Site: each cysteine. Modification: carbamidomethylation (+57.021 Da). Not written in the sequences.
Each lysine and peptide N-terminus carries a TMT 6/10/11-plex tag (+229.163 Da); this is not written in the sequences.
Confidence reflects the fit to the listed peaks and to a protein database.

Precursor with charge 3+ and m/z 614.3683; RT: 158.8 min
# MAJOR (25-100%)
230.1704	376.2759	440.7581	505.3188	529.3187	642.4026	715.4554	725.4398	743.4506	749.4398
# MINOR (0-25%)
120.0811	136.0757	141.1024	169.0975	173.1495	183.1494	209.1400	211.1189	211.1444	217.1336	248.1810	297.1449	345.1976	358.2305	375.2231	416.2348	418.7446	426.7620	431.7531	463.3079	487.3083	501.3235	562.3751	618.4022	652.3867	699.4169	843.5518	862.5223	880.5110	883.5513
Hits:
1. DALITHVLPFEK [99%]
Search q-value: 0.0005
Peptide ends: one end was not made by the enzyme
Order taken from the database: none
Ion assignments:
y1: 376.2759
y2: 505.3188
y3: 652.3867
y4: 749.4398
y4^2+: 375.2231
y5: 862.5223
b1: 345.1976
b2: 416.2348
b3: 529.3187
b4: 642.4026
b5: 743.4506
b6: 880.5110
b6^2+: 440.7581
y2-18: 487.3083
b5-18: 725.4398
b6-18^2+: 431.7531
a3: 501.3235
a5: 715.4554
int. LP-28: 183.1494
int. LP: 211.1444
Imm-F: 120.0811
tag ion: 230.1704

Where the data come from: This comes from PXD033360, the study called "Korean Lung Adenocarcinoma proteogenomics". The origin of the sample is Homo sapiens. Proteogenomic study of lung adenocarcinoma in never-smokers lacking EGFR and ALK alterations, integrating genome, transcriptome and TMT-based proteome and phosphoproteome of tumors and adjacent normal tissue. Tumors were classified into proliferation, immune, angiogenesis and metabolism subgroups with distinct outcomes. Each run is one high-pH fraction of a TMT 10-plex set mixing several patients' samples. Sample conditions: material: lung tissue; clinical group: never-smoker lung adenocarcinoma without EGFR or ALK alteration; extract: tryptic peptides, high-pH reversed-phase fraction, global proteome; fraction: 12. The peptides result from digestion with trypsin. Peptides were fragmented with HCD and the spectra were recorded on Q Exactive.